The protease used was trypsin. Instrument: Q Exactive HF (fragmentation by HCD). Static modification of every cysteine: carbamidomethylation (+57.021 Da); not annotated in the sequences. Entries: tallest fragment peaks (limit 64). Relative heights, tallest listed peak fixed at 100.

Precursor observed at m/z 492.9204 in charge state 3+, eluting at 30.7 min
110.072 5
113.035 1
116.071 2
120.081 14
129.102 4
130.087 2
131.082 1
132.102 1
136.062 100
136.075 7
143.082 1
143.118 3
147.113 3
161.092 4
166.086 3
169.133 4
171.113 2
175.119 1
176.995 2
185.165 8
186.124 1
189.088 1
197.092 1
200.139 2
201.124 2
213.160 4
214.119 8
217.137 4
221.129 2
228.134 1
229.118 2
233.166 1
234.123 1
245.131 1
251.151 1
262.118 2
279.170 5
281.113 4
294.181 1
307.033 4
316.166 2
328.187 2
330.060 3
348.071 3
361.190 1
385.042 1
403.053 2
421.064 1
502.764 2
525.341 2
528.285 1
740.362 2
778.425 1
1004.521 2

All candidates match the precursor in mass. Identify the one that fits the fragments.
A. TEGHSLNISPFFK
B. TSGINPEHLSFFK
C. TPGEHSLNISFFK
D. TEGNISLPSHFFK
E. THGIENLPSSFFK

TSGINPEHLSFFK, candidate B.

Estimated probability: 0.99
Identified fragments: 120.08 -> immonium F | 110.07 -> immonium H | 161.09 -> a2 | 129.10 -> y1-H2O | 147.11 -> y1 | 130.09 -> y1-NH3 | 502.76 -> y8++ | 221.13 -> y3++ | 1004.52 -> y8 | 189.09 -> b2 | 778.43 -> y6 | 294.18 -> y2 | 528.29 -> y4